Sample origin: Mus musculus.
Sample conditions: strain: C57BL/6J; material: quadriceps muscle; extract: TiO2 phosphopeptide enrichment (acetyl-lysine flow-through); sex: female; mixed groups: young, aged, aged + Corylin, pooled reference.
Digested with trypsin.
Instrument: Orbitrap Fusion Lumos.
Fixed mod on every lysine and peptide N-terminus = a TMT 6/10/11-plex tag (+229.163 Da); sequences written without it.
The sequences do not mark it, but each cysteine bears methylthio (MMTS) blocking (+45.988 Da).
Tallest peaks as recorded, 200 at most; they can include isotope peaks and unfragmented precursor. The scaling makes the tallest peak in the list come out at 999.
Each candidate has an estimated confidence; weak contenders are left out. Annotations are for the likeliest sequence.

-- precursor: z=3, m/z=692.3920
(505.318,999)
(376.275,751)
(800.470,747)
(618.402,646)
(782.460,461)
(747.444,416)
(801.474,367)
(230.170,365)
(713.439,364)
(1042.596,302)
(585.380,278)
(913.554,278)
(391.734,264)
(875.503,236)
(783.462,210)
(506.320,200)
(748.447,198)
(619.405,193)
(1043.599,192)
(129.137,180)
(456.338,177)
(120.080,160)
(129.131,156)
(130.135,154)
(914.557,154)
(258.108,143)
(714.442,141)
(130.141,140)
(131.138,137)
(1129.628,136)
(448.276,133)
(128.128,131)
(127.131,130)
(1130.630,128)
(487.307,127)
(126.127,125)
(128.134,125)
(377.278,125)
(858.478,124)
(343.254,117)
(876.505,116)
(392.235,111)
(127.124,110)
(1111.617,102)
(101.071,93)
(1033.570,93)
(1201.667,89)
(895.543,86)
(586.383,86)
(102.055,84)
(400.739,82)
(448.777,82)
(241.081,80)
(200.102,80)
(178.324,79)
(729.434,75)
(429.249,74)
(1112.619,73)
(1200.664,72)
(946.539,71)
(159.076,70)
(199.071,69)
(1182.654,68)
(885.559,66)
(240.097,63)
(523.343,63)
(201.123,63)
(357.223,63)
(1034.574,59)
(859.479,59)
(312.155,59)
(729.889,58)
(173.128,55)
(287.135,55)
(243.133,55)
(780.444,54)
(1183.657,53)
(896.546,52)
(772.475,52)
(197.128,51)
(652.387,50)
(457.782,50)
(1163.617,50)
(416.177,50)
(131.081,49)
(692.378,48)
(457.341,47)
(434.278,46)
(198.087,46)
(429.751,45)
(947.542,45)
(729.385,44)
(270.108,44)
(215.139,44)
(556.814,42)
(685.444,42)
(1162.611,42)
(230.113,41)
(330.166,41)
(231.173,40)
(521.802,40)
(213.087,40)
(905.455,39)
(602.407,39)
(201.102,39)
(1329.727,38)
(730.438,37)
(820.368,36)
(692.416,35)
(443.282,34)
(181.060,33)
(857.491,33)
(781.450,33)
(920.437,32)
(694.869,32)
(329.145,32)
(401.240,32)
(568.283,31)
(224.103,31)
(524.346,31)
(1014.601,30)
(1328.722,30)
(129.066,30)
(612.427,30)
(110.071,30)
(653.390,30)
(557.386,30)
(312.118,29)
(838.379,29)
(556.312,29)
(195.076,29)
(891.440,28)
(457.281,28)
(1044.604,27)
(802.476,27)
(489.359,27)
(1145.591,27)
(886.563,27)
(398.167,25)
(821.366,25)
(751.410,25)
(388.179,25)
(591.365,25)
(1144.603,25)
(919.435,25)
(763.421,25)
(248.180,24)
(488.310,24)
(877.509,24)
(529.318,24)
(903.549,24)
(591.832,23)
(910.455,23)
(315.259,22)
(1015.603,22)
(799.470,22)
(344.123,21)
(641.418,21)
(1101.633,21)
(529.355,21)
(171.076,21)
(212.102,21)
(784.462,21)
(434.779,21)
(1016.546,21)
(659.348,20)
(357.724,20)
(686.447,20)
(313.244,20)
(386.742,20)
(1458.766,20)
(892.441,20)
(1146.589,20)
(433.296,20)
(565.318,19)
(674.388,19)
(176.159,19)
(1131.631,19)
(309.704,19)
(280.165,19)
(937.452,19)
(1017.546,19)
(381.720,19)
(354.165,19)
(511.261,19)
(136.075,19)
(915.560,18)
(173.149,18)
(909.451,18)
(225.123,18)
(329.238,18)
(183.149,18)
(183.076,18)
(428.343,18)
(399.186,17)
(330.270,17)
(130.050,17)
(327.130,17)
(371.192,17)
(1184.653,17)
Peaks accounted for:
376.275,y1
505.318,y2
618.402,y3
309.704,y3++
747.444,y4
875.503,y5
946.539,y6
1033.570,y7
1162.611,y8
343.254,b1
456.338,b2
585.380,b3
713.439,b4
800.470,b5
913.554,b6
1042.596,b7
1129.628,b8
1200.664,b9
1328.722,b10
487.307,y2-H2O
729.434,y4-H2O
857.491,y5-H2O
858.478,y5-NH3
429.249,y5-H2O++
1016.546,y7-NH3
1144.603,y8-H2O
1145.591,y8-NH3
782.460,b5-H2O
895.543,b6-H2O
1111.617,b8-H2O
1182.654,b9-H2O
315.259,a1
428.343,a2
557.386,a3
685.444,a4
772.475,a5
885.559,a6
1014.601,a7
1101.633,a8
131.081,int. SA-CO
159.076,int. SA
173.128,int. SI-CO
200.102,int. AQ
201.123,int. SI
215.139,int. LE-CO
225.123,int. LE-H2O
230.113,int. EQ-CO
240.097,int. EQ-H2O
243.133,int. LE
258.108,int. EQ
287.135,int. SAQ
312.155,int. SIQ(deam)-H2O
329.145,int. AQE
330.166,int. SIQ(deam)
371.192,int. LEQ
416.177,int. Q(deam)SAQ
101.071,immonium Q
102.055,immonium E
230.170,whole tag
126.127,reporter
127.124,reporter
127.131,reporter
128.128,reporter
128.134,reporter
129.131,reporter
129.137,reporter
130.135,reporter
130.141,reporter
131.138,reporter
231.173,whole tag 13C
377.278,y1 13C
429.751,y5-H2O++ 13C
457.341,b2 13C
488.310,y2-H2O 13C
506.320,y2 13C
586.383,b3 13C
619.405,y3 13C
686.447,a4 13C
714.442,b4 13C
730.438,y4-H2O 13C
748.447,y4 13C
783.462,b5-H2O 13C
784.462,b5-H2O 13C2
801.474,b5 13C
802.476,b5 13C2
859.479,y5-NH3 13C
876.505,y5 13C
877.509,y5 13C2
886.563,a6 13C
896.546,b6-H2O 13C
914.557,b6 13C
915.560,b6 13C2
947.542,y6 13C
1015.603,a7 13C
1017.546,y7-NH3 13C
1034.574,y7 13C
1043.599,b7 13C
1044.604,b7 13C2
1112.619,b8-H2O 13C
1130.630,b8 13C
1131.631,b8 13C2
1146.589,y8-NH3 13C
1163.617,y8 13C
1183.657,b9-H2O 13C
1184.653,b9-H2O 13C2
1201.667,b9 13C
1329.727,b10 13C
Sequence: LLEQSIQ(deam)SAQEIEK [secure]
Formula: C85[13C]8H157N19[15N]2O31
Calculated monoisotopic mass: 2074.1563 Da
Mass error: -1.0 ppm
Explained intensity: 79%
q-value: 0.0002
Organism: Mus musculus
Neutral mass: 2074.154 Da
Residues whose order the peaks leave open: none